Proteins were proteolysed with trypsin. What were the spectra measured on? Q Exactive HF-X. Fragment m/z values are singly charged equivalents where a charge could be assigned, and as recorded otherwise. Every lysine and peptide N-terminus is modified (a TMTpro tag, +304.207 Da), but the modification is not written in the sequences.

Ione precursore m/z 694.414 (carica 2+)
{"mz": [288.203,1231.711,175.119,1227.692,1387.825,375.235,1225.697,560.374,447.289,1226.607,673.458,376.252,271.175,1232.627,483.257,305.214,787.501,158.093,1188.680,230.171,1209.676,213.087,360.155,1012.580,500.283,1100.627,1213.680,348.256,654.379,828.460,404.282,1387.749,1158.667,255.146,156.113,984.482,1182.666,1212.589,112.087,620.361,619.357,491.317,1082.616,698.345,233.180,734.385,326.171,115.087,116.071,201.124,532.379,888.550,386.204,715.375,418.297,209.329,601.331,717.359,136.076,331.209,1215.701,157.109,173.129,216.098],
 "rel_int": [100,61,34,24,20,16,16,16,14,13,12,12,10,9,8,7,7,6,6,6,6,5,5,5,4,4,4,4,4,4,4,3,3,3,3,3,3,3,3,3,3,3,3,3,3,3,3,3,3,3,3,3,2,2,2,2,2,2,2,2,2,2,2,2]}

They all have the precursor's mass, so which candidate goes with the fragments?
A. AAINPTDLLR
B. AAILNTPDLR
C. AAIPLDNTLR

B, i.e. AAILNTPDLR.

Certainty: 0.99
Marked peaks: y1 +R 175.119; y2 +L 288.203; y4 +PD 500.283; y5 +T 601.331; y6 +N 715.375; y7 +L 828.460; y9 +AI 1012.580; b1 +A 376.252; b2 +A 447.289; b3 +I 560.374; b4 +L 673.458; b5 +N 787.501; b6 +T 888.550; b8 +PD 1100.627; y1-18 157.109; y1-17 158.093; y2-17 271.175; y3-17 386.204; y4-17 483.257; y6-17 698.345; b8-18 1082.616; a1 348.256; a3 532.379; p 1387.825; internal-PD 213.087; internal-NT 216.098; internal-PDL 326.171; immonium R-17 112.087; whole tag 305.214